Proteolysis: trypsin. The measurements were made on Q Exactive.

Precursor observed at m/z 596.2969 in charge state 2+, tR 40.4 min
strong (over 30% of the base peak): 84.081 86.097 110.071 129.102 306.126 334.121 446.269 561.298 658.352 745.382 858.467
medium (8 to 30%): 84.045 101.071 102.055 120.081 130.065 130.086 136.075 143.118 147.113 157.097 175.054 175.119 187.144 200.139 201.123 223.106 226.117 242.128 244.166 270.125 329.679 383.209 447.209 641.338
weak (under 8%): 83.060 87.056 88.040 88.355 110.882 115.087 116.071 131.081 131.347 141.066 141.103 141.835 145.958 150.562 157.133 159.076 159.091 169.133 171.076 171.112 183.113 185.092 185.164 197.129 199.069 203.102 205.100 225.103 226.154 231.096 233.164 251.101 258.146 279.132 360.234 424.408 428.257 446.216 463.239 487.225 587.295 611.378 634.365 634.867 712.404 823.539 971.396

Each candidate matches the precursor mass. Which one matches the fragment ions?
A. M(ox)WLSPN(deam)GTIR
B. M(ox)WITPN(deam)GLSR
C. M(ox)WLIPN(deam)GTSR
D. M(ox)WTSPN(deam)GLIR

A; M(ox)WLSPN(deam)GTIR. Matched b and y ion counts: 9 for A, 5 for B, 5 for C and 3 for D.

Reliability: 95%
Competing matches: MW(ox)LSPN(deam)GTIR 5%
Marked peaks (top candidate): 175.12 is y1 | 446.27 is y4 | 561.30 is y5 | 658.35 is y6 | 329.68 is y6^2 | 745.38 is y7 | 858.47 is y8 | 334.12 is b2 | 447.21 is b3 | 428.26 is y4-H2O | 270.13 is b2-CH4SO | 383.21 is b3-CH4SO | 306.13 is a2 | 587.30 is p-H2O^2 | 86.10 is imm L/I | 159.09 is imm W